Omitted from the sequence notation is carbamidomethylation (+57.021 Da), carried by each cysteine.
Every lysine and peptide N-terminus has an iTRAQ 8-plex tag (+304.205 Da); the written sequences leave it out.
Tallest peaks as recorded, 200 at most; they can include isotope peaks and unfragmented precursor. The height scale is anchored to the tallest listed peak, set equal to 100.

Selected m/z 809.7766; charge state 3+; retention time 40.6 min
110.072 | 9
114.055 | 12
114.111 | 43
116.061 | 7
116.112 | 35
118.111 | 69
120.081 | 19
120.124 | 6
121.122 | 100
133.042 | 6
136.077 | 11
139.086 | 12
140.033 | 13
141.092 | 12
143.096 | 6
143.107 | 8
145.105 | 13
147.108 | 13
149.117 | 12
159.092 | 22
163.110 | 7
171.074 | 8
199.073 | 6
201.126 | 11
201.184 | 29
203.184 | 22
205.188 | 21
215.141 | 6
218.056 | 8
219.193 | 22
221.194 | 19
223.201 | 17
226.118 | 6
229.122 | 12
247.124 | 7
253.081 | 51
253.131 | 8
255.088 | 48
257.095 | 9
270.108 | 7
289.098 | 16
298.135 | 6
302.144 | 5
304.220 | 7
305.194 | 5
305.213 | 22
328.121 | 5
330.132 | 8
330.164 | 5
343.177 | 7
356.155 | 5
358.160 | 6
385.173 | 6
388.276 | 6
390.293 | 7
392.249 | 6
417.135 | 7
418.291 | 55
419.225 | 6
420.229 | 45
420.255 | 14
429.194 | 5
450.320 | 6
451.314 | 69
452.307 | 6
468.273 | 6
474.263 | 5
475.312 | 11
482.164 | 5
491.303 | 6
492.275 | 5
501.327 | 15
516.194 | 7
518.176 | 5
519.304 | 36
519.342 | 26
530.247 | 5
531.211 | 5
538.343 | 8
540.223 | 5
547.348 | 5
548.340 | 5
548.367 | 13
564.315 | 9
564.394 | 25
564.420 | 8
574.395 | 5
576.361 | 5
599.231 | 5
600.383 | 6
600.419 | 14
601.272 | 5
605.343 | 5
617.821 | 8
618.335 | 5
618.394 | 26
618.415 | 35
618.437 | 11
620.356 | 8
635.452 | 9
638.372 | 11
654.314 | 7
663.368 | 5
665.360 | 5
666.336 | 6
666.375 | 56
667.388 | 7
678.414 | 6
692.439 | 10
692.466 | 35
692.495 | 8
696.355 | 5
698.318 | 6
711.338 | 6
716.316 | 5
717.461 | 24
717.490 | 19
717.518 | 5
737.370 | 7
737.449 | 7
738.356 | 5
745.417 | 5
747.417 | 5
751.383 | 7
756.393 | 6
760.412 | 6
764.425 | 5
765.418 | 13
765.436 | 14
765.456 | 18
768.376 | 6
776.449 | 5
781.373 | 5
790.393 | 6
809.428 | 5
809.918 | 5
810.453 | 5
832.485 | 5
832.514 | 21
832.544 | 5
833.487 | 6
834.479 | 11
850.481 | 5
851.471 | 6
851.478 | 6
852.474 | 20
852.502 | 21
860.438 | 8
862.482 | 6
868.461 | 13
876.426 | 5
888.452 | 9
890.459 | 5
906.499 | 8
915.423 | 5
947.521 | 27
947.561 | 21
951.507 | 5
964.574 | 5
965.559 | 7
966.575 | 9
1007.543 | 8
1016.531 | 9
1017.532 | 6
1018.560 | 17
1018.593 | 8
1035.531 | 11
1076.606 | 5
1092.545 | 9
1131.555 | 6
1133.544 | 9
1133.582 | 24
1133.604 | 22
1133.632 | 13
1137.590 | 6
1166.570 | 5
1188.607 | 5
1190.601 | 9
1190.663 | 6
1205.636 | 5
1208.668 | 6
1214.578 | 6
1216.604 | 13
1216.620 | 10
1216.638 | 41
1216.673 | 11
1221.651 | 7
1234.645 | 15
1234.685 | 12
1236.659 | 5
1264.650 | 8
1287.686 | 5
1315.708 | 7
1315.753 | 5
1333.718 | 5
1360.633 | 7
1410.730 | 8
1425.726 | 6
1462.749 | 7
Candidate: ITVVDDADTVELCGALK, confident, 99%
Modifications: only the fixed ones; Chemical formula: C91[13C]14H179N25[15N]2O35S; Matched intensity: 32%; Cleavages seen: 15 of 16; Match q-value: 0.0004; Protein match: Glycerol-3-phosphate dehydrogenase [NAD(+)] (GPD1L, A0ABI7WYZ4); Organism: Felis catus; Residues the ladder does not order: G14-A15
Marked peaks: 121.122 (tag reporter), 451.314 (y1), 118.111 (tag reporter), 418.291 (b1), 114.111 (tag reporter), 1216.638 (b9-H2O), 692.466 (y4), 116.112 (tag reporter), 618.415 (b3), 947.521 (b6), 519.342 (b2), 564.394 (y2), 305.213 (tag ion), 1133.604 (b8), 832.514 (b5), 852.502 (y5), 717.490 (b4), 1018.560 (b7), 1234.645 (b9), 501.327 (b2-H2O), 390.293 (a1), 965.559 (y6), 1462.749 (b11), 1315.708 (b10-H2O), 133.042 (immonium C(cam)), 429.194 (int(VVDD)), 1333.718 (b10), 1076.606 (y7-H2O), 330.164 (int(TVE))

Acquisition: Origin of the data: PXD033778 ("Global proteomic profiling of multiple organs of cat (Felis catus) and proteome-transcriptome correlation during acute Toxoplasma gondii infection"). Sample origin: Felis catus. Tissue lysed in urea/thiourea, trypsin digestion, 8-plex iTRAQ labelling, SCX into 20 fractions, nanoLC on C18, TripleTOF 5600 data-dependent acquisition. The sample was digested using trypsin. Instrument of acquisition: TripleTOF 5600.